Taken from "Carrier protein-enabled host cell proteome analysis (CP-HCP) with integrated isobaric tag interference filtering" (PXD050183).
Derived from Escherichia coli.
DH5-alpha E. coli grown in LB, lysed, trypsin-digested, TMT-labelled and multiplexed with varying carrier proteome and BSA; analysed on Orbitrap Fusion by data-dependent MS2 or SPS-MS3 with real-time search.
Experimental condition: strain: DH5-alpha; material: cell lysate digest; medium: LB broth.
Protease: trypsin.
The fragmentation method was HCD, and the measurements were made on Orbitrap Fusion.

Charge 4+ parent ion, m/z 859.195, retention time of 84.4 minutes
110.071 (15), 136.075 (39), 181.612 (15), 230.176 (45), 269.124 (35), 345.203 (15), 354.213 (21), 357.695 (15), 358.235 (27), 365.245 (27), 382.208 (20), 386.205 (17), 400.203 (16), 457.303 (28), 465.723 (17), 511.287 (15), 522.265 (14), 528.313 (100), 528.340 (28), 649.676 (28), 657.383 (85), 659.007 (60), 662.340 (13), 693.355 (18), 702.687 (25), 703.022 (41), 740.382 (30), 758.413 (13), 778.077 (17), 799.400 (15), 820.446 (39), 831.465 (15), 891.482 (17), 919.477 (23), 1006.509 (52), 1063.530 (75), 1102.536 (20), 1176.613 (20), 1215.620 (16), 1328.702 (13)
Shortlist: {"[TMT6plex]-QVAEYADGIGPDYHMLIEETSQPGNIK[TMT6plex]": "90%"}
Elemental formula: C146[13C]8H239N35[15N]2O49S; Calculated monoisotopic mass: 3432.7277 Da; Explained intensity: 52%; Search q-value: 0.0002; Source protein: Glycerophosphodiester phosphodiesterase, periplasmic (glpQ, P09394); Species: Escherichia coli
Peak annotations:
ion	m/z
b1	358.235
b2	457.303
b3	528.340
b4	657.383
b5	820.446
b6	891.482
b7	1006.509
b8	1063.530
b9	1176.613
y8-H2O++	528.313
b10-H2O	1215.620
internal-PGN	269.124
internal-PGNI	382.208
imm H	110.071
imm Y	136.075